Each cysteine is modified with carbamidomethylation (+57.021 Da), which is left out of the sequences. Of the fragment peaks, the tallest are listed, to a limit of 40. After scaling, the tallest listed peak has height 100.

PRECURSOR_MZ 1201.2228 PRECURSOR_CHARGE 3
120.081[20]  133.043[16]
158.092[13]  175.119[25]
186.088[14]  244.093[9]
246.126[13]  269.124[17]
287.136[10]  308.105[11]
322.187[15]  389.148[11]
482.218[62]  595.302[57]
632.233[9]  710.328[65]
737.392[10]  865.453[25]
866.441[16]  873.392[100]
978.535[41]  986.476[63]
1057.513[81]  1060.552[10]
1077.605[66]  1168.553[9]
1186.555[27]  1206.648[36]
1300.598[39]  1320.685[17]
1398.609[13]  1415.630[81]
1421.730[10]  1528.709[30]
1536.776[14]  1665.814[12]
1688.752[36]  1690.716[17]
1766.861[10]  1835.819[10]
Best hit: NATLSIHQLVENTDETFCIDNEALYDICFR (firm, 99%)
Calculated mass: 3600.6501 Da | Measured neutral mass: 3600.647 Da | Order taken from the database: N1-A2, L4-H7
Explained peaks: 175.12 = y1+; 322.19 = y2+; 482.22 = y3+; 595.30 = y4+; 710.33 = y5+; 873.39 = y6+; 986.48 = y7+; 1057.51 = y8+; 1186.56 = y9+; 1300.60 = y10+; 1415.63 = y11+; 1528.71 = y12+; 1688.75 = y13+; 1835.82 = y14+; 186.09 = b2+; 287.14 = b3+; 737.39 = b7+; 865.45 = b8+; 978.54 = b9+; 1077.61 = b10+; 1206.65 = b11+; 1320.69 = b12+; 1421.73 = b13+; 1536.78 = b14+; 1665.81 = b15+; 1766.86 = b16+; 1168.55 = y9-H2O+; 1398.61 = y11-NH3+; 269.12 = b3-H2O+; 158.09 = a2+; 244.09 = int(EN); 308.11 = int(FC); 389.15 = int(CID); 120.08 = imm. F; 133.04 = imm. C(cam)

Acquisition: Peptides were produced with trypsin as the protease. Instrument for these spectra: Q Exactive HF.